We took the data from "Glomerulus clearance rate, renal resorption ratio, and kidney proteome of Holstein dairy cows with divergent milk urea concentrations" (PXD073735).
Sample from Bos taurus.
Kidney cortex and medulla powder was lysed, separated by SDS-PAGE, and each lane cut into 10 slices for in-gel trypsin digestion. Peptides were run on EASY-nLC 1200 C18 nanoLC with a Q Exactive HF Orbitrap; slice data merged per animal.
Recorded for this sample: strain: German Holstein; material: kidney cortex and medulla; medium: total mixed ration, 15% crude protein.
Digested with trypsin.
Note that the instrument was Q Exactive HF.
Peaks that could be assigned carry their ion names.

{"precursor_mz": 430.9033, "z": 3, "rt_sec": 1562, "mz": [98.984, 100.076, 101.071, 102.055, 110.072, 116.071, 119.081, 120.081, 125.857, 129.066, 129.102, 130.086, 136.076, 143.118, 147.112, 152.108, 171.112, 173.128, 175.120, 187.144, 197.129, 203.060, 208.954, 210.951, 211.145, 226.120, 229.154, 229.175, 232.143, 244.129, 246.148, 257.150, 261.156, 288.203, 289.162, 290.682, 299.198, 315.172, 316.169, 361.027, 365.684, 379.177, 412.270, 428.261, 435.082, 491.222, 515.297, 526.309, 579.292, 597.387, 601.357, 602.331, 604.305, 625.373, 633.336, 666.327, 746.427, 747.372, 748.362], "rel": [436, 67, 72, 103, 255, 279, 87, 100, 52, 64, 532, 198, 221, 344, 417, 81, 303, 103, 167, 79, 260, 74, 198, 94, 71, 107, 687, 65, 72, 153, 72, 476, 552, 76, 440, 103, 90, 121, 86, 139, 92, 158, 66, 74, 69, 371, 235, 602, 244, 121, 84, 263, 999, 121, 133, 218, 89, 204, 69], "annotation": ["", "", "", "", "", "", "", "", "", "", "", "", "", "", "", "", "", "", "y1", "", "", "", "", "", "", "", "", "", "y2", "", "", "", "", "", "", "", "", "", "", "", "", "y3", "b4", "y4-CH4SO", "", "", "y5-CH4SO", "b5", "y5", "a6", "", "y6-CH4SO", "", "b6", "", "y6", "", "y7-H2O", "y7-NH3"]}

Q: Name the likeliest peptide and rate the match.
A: GRVVNVSSIM[+15.9949]GR, 99%

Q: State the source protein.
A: Retinol dehydrogenase 16 (all-trans) (RDH16, A0A3Q1N166), residues 180 to 191.

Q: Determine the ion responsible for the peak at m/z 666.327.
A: m/z 666.327 is assigned as y6, that is, the last 6 residues (SSIMGR), charge 1+.

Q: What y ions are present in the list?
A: y1, y2, y3, y5 and y6.

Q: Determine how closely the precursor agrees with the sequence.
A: The theoretical m/z is 430.9031, which gives an error of +0.5 ppm.